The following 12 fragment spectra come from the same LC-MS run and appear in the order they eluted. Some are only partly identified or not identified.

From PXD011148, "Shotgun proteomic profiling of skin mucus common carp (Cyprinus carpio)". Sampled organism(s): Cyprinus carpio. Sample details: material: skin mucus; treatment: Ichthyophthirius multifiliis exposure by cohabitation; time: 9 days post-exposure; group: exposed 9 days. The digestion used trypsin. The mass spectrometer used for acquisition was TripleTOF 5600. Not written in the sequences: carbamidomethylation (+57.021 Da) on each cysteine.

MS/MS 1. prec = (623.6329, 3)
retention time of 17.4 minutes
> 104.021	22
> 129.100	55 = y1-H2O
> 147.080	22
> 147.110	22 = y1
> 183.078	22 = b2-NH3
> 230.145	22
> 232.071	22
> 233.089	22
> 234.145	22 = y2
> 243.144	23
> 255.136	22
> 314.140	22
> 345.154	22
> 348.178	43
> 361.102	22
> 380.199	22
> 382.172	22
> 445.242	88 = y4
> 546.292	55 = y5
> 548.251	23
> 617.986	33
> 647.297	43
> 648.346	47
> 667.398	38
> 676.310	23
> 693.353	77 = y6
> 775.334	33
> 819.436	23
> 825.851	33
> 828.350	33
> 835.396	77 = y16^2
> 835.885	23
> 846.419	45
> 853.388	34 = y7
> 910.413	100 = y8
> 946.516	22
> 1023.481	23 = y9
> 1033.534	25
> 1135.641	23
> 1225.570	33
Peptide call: AQSSSKGEAIGCFTPNSK (confident)
Modified residues: only the fixed ones
Intensity explained: 42%

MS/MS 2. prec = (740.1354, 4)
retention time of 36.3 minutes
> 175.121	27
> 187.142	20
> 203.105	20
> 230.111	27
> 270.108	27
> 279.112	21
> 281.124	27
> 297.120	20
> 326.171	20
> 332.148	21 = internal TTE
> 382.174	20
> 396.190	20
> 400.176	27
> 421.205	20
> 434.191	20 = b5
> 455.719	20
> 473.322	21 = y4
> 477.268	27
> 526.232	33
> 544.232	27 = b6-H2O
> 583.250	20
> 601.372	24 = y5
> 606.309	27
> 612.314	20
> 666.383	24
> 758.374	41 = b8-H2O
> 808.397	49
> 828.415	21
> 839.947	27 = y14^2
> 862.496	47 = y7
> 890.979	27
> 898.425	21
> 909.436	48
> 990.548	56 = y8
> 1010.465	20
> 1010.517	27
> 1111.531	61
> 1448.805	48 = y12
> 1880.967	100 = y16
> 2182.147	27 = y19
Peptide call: SGTSTQTITSITTTETTQKQNFQGIRK (probable)
Modified residues: none
Intensity explained: 38%

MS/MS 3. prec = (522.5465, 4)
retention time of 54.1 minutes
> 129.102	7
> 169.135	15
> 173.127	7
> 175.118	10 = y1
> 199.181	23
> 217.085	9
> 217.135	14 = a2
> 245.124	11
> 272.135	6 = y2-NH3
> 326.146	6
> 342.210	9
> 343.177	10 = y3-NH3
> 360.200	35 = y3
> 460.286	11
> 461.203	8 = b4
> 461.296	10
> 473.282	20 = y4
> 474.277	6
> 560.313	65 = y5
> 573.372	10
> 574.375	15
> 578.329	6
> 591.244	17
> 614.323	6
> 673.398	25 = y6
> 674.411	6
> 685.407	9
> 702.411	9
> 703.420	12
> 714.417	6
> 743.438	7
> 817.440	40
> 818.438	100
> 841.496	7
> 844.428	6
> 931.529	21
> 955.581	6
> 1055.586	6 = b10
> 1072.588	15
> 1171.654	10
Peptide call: LMSELKKPGAPYVLSLANR (probable)
Modified residues: none
Intensity explained: 32%

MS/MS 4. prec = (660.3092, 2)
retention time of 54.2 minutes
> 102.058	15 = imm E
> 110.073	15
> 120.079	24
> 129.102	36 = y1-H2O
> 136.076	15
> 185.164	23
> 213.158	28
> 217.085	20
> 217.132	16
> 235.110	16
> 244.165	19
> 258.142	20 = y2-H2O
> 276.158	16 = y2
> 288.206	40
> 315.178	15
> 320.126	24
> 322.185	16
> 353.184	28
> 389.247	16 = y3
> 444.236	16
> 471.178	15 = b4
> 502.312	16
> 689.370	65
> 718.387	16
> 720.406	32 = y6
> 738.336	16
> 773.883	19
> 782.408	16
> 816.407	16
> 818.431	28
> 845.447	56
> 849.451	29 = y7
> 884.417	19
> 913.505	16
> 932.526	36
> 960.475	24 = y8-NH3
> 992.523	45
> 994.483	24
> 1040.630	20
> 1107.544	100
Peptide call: [+42.0106]-ADNQEMSLLEK (probable)
Modified residues: acetylation on the N-terminus
Intensity explained: 20%

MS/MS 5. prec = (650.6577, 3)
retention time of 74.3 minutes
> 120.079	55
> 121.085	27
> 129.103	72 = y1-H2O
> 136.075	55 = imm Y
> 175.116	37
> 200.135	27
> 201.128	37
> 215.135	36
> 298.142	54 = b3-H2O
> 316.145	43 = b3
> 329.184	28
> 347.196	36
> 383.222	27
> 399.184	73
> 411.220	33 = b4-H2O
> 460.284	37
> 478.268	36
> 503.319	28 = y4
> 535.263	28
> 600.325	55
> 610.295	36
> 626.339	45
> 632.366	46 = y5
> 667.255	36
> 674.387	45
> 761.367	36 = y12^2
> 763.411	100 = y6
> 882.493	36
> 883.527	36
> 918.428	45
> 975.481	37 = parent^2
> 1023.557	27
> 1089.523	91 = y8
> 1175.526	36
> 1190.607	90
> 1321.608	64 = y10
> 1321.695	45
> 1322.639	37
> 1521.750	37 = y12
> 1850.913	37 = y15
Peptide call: VTDLSLMTYYMEKDIK (confident)
Modified residues: none
Intensity explained: 41%

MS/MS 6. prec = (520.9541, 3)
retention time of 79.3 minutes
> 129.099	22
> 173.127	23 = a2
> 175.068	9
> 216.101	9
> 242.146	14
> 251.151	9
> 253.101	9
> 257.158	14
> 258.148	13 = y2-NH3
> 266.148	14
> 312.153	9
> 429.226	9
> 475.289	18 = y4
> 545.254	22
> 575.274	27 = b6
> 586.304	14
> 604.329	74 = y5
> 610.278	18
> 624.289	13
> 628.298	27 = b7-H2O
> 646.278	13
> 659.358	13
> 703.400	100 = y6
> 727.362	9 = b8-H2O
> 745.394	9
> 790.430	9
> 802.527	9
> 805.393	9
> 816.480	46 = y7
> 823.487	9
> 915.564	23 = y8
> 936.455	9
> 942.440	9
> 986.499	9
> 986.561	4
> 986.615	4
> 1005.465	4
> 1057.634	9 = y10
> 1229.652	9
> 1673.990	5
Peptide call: SLTSDAAVIVESLQK (confident)
Modified residues: none
Intensity explained: 54%

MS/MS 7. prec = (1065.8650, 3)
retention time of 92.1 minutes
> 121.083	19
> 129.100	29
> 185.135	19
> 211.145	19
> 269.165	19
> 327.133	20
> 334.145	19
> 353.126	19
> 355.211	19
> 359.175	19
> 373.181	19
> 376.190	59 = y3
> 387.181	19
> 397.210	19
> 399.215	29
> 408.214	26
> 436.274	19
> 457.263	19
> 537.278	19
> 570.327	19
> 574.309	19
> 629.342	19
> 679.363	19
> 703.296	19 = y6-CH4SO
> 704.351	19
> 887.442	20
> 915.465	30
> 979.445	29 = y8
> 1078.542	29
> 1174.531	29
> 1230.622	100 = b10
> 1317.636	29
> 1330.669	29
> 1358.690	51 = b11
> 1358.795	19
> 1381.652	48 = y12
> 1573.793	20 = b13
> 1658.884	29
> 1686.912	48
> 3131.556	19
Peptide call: AIFEEELRELQSQIKDTSVIVEM[+15.9949]DNSR (possible)

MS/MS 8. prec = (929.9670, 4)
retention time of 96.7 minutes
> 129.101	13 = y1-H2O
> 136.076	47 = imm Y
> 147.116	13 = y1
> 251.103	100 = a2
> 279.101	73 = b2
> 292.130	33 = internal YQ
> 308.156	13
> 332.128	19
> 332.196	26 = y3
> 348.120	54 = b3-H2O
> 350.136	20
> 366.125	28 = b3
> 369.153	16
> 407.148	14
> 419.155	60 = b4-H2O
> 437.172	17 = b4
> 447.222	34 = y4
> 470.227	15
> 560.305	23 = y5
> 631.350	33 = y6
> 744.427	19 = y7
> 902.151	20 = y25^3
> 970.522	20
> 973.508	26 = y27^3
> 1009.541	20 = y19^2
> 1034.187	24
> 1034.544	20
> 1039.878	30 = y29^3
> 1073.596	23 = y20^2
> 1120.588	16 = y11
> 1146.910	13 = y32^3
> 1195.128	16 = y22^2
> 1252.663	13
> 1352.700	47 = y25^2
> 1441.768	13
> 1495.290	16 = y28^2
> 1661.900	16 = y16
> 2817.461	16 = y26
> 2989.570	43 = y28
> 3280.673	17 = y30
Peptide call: DYSAYQATISDLQDKIQDATRVNGGVYLAIDNAK (confident)
Modified residues: none
Intensity explained: 83%

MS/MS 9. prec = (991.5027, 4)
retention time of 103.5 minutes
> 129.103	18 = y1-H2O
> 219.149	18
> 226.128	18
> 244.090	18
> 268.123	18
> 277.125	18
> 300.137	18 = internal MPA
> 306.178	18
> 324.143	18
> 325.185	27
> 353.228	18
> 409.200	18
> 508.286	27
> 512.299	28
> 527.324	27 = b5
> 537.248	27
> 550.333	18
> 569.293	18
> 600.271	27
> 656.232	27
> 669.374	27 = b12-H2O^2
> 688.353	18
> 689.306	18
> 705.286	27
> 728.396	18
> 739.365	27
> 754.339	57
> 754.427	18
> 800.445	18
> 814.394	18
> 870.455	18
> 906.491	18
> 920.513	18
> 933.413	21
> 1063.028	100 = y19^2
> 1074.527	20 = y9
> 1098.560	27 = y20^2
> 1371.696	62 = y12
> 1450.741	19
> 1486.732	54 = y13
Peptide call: KLIGDPNLEFVEMPALAPPEIAMDPSLAAQYEHDLK (possible)

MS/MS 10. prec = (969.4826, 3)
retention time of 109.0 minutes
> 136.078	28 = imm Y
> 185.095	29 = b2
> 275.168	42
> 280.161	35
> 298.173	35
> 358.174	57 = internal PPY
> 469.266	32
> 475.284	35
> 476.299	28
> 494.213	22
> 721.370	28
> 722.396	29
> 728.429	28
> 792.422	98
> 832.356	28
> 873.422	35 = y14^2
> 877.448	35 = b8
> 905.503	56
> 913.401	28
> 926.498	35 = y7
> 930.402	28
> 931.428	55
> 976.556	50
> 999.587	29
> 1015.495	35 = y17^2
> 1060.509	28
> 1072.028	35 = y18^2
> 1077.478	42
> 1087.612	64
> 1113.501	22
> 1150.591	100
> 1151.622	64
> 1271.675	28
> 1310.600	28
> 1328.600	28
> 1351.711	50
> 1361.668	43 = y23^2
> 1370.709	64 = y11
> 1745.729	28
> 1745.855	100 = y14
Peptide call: SPPYTAFLGNLPYDVSEESIKEFFR (probable)
Modified residues: none
Intensity explained: 30%

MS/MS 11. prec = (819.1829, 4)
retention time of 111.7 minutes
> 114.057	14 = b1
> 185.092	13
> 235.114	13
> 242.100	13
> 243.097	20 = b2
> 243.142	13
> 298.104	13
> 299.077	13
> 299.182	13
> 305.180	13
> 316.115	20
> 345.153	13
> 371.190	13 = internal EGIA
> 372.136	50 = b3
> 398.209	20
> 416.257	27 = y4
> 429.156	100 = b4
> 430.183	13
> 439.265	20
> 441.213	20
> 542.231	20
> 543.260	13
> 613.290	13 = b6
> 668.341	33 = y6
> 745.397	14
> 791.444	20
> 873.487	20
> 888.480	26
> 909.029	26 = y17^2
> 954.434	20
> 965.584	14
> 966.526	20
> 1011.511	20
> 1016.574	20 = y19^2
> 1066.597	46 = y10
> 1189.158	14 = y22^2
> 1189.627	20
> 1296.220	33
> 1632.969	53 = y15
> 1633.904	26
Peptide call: [+42.0106]-AEEGIAAGGVMDVNTALPEVLKTALIHDGLAR (probable)
Modified residues: acetylation on the N-terminus
Intensity explained: 47%
Protein's organism: Cyprinus carpio

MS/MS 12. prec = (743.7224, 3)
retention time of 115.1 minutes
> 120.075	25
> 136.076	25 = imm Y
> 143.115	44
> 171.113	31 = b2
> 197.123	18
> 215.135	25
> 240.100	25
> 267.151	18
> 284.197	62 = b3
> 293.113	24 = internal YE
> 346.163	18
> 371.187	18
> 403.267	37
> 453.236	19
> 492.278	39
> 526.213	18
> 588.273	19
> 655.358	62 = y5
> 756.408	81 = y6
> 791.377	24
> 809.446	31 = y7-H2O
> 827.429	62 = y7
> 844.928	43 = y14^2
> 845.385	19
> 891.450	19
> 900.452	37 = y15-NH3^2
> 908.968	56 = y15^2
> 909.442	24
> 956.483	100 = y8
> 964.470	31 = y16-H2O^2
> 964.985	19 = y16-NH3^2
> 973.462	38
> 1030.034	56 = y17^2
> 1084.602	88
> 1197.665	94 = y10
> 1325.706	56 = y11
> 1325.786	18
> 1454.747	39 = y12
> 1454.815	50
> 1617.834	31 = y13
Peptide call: GLLEQAYEQLKEATYLFGR (confident)
Modified residues: none
Intensity explained: 61%